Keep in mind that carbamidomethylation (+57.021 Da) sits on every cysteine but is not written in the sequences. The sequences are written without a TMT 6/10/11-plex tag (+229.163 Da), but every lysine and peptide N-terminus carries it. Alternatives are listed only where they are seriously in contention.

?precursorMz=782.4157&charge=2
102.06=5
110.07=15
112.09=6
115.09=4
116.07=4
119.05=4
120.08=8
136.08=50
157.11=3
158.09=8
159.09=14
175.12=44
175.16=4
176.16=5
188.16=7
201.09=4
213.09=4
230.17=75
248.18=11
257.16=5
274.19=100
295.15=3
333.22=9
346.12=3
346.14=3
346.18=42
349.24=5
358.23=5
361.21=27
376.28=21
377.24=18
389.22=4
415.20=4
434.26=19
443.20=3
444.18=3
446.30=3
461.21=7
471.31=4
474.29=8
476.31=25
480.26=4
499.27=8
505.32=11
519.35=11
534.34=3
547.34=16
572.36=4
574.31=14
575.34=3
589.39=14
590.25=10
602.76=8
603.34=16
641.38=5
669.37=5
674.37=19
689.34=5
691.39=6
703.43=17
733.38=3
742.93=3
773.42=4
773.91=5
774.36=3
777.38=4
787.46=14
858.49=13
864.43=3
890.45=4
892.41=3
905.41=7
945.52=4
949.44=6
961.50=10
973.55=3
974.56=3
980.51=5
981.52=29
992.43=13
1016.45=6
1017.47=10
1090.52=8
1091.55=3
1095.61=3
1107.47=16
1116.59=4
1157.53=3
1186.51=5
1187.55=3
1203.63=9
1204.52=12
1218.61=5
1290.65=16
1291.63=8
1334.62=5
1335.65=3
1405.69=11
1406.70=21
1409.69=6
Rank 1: MIEALASTEDVR
Conf.: near certain, 99%
Mods: only the fixed ones
Elemental formula: C63[13C]4H115N16[15N]O23S
Mass error: -0.5 ppm
Bonds covered: 10 of 11
Source protein: Leucyl-cystinyl aminopeptidase (LNPEP, A0A8V0YL83)
Residues: 902-913
Species: Gallus gallus
Residues the ladder does not order: T8-E9
Annotated peaks: 102.06 -> Imm-E, 112.09 -> Imm-R-17, 157.11 -> y1-18, 158.09 -> y1-17, 175.12 -> y1, 230.17 -> tag ion, 257.16 -> y2-17, 274.19 -> y2, 333.22 -> a1, 346.12 -> int(TED), 361.21 -> b1, 389.22 -> y3, 446.30 -> a2, 474.29 -> b2, 575.34 -> a3, 603.34 -> b3, 674.37 -> b4, 773.42 -> parent-18^2+, 773.91 -> parent-17^2+, 777.38 -> y7, 787.46 -> b5, 858.49 -> b6, 890.45 -> y8, 945.52 -> b7, 961.50 -> y9, 1203.63 -> y11, 1290.65 -> b10

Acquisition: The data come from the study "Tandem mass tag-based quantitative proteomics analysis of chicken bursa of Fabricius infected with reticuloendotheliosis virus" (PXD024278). The sample derives from Gallus gallus. The study examines how reticuloendotheliosis virus infection changes the proteome of the chicken bursa of Fabricius over time. Uninfected control chickens were compared with chickens 7, 14, 21 and 28 days after intraperitoneal infection, three chickens per group, using TMT labelling with all groups pooled in each multiplexed set. Sample details: strain: specific-pathogen-free chicken; material: bursa of Fabricius; fraction: 5. Protease: trypsin. Which instrument and fragmentation? Q Exactive Plus and HCD.